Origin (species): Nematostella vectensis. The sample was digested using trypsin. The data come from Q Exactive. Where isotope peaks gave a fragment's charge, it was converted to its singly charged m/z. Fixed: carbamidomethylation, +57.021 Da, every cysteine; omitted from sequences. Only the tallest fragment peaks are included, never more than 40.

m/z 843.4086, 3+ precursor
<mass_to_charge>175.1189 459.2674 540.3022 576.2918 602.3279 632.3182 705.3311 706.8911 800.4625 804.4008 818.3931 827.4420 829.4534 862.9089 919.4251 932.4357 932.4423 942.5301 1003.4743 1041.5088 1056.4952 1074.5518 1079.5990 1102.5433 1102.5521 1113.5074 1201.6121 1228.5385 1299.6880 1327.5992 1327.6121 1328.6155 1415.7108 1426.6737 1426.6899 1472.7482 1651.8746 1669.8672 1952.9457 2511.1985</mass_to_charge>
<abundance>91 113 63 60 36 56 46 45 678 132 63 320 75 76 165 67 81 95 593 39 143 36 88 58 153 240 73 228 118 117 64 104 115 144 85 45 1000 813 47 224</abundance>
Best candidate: RAEAFGWNAVVVDGHDVEQICR (very strong)
Elemental formula: C109H166N34O34S
Monoisotopic mass: 2527.2026 Da
Mass error: +0.5 ppm
Matched intensity: 39%
Bond coverage: 14 of 21
Protein match: transketolase (NEMVEDRAFT_v1g162417, A7RT86)
Stretches of unproven order: R1-G6, Q19-C21
Ion assignments:
175.12 → y1
576.29 → y4
632.32 → b6
705.33 → y5
804.40 → y6
818.39 → b7
862.91 → b16^2
919.43 → y7
932.44 → b8
1003.47 → b9
1056.50 → y8
1074.55 → a10
1102.54 → b10
1113.51 → y9
1201.61 → b11
1228.54 → y10
1327.61 → y11
1328.62 → y11+i
1415.71 → b13
1426.67 → y12
1472.75 → b14
1952.95 → b18